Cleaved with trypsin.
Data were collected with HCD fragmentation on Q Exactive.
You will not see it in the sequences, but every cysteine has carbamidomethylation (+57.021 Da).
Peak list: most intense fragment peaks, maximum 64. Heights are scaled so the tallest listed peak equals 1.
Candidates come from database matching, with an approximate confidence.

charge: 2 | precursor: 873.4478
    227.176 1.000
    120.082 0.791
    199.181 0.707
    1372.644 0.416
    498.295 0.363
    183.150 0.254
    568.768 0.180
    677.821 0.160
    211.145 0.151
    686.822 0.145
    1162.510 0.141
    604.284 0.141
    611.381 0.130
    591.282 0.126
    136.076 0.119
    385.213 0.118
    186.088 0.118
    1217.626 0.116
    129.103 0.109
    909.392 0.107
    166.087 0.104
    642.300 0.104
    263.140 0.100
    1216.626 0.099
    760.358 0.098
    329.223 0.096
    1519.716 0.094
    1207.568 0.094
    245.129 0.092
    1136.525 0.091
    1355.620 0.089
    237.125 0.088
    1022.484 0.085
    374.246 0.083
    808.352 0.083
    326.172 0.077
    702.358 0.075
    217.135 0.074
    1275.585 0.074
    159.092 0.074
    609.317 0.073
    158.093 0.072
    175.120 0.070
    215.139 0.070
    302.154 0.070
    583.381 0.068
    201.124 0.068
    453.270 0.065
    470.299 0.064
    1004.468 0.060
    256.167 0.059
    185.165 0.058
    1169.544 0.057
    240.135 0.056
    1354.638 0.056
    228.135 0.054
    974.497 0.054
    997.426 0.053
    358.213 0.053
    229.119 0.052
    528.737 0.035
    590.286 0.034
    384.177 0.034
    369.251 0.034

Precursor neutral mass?
That works out to 1744.881 Da: (m/z − 1.00728) × 2.

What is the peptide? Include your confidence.
LLFPIDDTEHTLNAF - confident

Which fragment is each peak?
120.082: imm(F)
158.093: int NA-CO
166.087: y1
183.150: int PI-CO
186.088: int NA
199.181: a2
201.124: int ID-CO
211.145: int PI
215.139: int TL
217.135: int FP-CO
227.176: b2
228.135: int LN
229.119: int ID
237.125: y2
245.129: int FP
326.172: int PID
358.213: int LFP
374.246: b3
677.821: y12-H2O++
686.822: y12++
702.358: y6
760.358: y13++
1162.510: y10
1275.585: y11
1354.638: y12-H2O
1355.620: y12-NH3
1372.644: y12
1519.716: y13

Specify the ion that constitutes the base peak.
m/z 227.176 represents b2, namely the first 2 residues (LL), charge 1+.

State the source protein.
UspA domain-containing protein (NEMVEDRAFT_v1g237410, A7SPH1), residues 7 to 21.